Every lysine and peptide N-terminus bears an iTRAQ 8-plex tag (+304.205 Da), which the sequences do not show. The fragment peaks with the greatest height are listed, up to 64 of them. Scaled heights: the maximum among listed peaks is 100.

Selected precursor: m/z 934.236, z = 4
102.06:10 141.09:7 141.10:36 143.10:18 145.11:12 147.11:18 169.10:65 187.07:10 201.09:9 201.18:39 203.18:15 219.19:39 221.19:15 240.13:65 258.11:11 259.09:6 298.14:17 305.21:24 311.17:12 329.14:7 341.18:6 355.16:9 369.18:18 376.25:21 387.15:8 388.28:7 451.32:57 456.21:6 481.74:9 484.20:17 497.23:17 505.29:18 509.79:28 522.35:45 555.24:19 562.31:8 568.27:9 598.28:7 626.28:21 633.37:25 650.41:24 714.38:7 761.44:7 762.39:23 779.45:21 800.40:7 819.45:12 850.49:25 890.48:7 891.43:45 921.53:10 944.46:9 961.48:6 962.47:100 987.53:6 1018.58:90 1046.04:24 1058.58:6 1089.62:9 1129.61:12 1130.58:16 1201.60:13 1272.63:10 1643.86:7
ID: AEGAEEAPAAAGEEAKPAEGEAAPAAEQAK
Probability correct: 0.99
Other contenders: n/a
Intensity explained: 74%
Cleavages seen: 17 of 29
Protein's organism: Acanthochromis polyacanthus
Residues the ladder does not order: A4-E5, P8-A10, G12-K16, P17-A22
Peak identities: y1+ = 451.32, y2+ = 522.35, y3+ = 650.41, y4+ = 779.45, y5+ = 850.49, y6+ = 921.53, y7+ = 1018.58, y7++ = 509.79, y8+ = 1089.62, y14+ = 1643.86, b1+ = 376.25, b2+ = 505.29, b3+ = 562.31, b5+ = 762.39, b6+ = 891.43, b7+ = 962.47, b10+ = 1201.60, b11+ = 1272.63, b16++ = 1046.04, y4-H2O+ = 761.44, y17-H2O++ = 1129.61, b7-H2O+ = 944.46, int(AP-CO) = 141.10, int(AP) = 169.10, int(EG) = 187.07, int(AE) = 201.09, int(APA) = 240.13, int(EQ) = 258.11, int(EE) = 259.09, int(EAP) = 298.14, int(APAA) = 311.17, int(AEQ) = 329.14, int(PAEG) = 355.16, int(EGAE) = 387.15, int(PAEGE) = 484.20, int(PAAEQ) = 497.23, int(PAEGEA) = 555.24, int(PAAEQA) = 568.27, immonium E = 102.06, intact tag = 305.21

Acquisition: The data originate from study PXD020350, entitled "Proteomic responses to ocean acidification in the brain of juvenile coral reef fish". The sample was sourced from Acanthochromis polyacanthus. Sample details: material: whole brain; time: juvenile, 5 weeks old; extract: protein, tryptic peptides, SCX fractionated; mixed channels: control and elevated CO2 (short-term, long-term, inter-generational) for sensitive and tolerant parental phenotypes. The protease here was trypsin. Tandem mass spectra were obtained on Q Exactive HF.